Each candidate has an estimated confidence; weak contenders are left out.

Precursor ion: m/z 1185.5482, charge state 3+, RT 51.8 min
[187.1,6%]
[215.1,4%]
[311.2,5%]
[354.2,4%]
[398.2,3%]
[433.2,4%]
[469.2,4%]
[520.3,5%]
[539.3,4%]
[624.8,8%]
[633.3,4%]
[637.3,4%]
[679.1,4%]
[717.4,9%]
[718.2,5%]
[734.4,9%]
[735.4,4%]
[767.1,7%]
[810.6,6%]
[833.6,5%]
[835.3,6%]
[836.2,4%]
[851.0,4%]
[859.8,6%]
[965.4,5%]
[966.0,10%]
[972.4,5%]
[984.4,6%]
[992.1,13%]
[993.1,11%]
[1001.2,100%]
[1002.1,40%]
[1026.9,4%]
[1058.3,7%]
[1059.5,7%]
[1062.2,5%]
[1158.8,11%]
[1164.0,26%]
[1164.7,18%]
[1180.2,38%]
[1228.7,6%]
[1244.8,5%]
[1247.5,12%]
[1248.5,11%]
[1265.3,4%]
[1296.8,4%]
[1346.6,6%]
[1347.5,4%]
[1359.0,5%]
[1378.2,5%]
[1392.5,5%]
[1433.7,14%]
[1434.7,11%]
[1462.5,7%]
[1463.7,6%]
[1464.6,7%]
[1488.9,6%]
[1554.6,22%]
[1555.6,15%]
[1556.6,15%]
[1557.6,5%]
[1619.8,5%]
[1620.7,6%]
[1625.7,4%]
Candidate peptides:
- TLLEGEESRM[Dioxidation]SGECAPNVSVSVSTSHTTISGGGSR (prob. 50%)
- TLLEGEESRMSGEC[Dioxidation]APNVSVSVSTSHTTISGGGSR (prob. 30%)
Neutral mass: 3553.623 Da
Explained peaks for the first candidate: 1001.2 is y21^2+ | 1554.6 is b14 | 1555.6 is b14 M+1 | 1433.7 is y15 | 992.1 is y21-H2O^2+ | 1247.5 is y13 or b11-H2O | 1434.7 is y15 M+1 | 717.4 is y8-NH3 or y15^2+ | 734.4 is y8 | 1059.5 is y11 | 1346.6 is y14 | 187.1 is a2 | 1620.7 is y17 M+1 | 810.6 is y17^2+ | 835.3 is y9 | 859.8 is y18^2+ | 1619.8 is y17 | 965.4 is y20^2+ | 972.4 is y10 | 520.3 is y6 | 633.3 is y7 | 1347.5 is y14 M+1 | 215.1 is b2 | 735.4 is y8 M+1 | 433.2 is y5 | 836.2 is y9 M+1 | 851.0 is y18-H2O^2+ | 1625.7 is b15

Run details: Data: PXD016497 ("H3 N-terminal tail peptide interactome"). organism=Xenopus laevis. Sample conditions: material: egg extract; extract: biotinylated H3.3 N-terminal tail peptide pull-down, streptavidin beads. Enzyme: trypsin. Recorded with HCD fragmentation (instrument: Orbitrap Fusion). Expect fragment mass errors of up to 0.5 m/z.